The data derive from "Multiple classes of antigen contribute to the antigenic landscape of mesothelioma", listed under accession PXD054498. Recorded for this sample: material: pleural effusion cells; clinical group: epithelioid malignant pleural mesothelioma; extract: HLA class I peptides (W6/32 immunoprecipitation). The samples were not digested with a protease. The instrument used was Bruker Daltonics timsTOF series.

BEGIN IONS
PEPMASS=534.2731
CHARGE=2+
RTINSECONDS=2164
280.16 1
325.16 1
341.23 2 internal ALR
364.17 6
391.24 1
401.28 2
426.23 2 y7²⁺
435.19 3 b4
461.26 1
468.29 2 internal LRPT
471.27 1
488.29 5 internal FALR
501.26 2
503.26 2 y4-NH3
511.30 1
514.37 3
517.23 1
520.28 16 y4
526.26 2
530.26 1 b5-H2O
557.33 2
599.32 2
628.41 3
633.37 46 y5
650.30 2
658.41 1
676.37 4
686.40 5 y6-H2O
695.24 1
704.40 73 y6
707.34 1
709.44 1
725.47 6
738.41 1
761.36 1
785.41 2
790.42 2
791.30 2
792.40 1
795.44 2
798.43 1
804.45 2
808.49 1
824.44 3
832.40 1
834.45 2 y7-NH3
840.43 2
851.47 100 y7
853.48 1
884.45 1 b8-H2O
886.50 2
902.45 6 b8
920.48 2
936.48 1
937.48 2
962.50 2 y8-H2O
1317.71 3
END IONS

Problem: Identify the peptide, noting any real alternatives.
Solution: SEFALRPTF, probability 0.99

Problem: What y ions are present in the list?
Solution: y4, y5, y6 and y7.